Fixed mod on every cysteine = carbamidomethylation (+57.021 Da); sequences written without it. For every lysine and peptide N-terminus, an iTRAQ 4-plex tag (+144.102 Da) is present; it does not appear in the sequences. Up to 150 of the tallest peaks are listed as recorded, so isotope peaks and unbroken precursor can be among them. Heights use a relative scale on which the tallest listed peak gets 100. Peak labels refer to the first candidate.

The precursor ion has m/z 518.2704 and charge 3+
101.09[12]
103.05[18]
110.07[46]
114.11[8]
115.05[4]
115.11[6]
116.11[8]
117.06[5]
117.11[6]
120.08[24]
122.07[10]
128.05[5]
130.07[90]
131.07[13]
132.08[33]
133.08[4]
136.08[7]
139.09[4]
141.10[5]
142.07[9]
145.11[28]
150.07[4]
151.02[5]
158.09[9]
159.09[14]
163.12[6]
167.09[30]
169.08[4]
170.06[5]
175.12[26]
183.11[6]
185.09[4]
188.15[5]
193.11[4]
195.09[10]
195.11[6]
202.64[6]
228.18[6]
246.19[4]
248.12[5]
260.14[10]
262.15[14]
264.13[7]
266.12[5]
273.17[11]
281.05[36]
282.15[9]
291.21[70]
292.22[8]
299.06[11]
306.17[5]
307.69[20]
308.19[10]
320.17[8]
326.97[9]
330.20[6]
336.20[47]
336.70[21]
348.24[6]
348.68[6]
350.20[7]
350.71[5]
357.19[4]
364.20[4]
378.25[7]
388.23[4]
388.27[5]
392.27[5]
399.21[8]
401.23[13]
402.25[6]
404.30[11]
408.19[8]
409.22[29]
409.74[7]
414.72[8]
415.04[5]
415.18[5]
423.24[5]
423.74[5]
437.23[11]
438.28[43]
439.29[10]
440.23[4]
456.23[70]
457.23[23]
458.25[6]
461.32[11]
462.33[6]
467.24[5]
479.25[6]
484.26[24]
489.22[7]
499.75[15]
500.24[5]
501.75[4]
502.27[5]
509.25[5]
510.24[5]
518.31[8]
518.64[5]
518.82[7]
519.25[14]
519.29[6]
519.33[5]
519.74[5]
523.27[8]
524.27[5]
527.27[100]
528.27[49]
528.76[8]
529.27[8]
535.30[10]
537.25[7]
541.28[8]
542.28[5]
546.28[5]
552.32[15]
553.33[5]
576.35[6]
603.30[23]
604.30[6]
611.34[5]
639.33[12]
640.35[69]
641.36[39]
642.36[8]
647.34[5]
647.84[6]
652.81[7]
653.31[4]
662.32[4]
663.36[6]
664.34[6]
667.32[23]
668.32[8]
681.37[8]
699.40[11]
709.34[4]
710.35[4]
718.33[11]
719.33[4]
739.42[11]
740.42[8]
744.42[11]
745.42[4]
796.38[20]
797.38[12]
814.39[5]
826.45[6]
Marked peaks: 110.07 [H immonium] | 114.11 [tag reporter] | 115.11 [tag reporter] | 116.11 [tag reporter] | 117.11 [tag reporter] | 145.11 [intact tag] | 158.09 [y1-NH3] | 159.09 [W immonium] | 175.12 [y1] | 260.14 [b1] | 262.15 [y2] | 264.13 [int. PPS-H2O] | 266.12 [int. AGH] | 282.15 [int. PPS] | 357.19 [b2] | 399.21 [y3] | 456.23 [y4] | 457.23 [y4 isotope] | 509.25 [y5-H2O] | 510.24 [y5-NH3] | 523.27 [b4-H2O] | 524.27 [b4-H2O isotope] | 527.27 [y5] | 528.27 [y5 isotope] | 529.27 [y5 2nd isotope] | 541.28 [b4] | 542.28 [b4 isotope] | 640.35 [y6] | 641.36 [y6 isotope] | 642.36 [y6 2nd isotope] | 647.34 [y12 2+] | 647.84 [y12 2+ isotope] | 709.34 [b5-H2O] | 739.42 [y7] | 740.42 [y7 isotope] | 796.38 [b6-H2O] | 797.38 [b6-H2O isotope] | 814.39 [b6] | 826.45 [y8]
Leading candidate: DPPSWSVLAGHSR (confident)
PTMs: only the fixed ones
Share of listed intensity explained: 37%
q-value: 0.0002
Protein match: Talin-1 (TLN1, Q9Y490)
Protein positions: 1626-1638
Protein's organism: Homo sapiens
Order not fixed by the main ion series: P3-S4

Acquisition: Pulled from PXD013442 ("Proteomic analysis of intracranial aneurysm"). Sample species: Homo sapiens. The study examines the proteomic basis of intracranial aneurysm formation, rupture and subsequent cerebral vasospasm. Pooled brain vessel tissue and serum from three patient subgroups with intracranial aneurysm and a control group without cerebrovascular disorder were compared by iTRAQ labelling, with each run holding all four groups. Recorded for this sample: material: brain vessel tissue; groups in itraq mix: control and three intracranial aneurysm subgroups (pooled). The proteins were cleaved with trypsin. MS2 spectra: HCD, acquired on LTQ Orbitrap.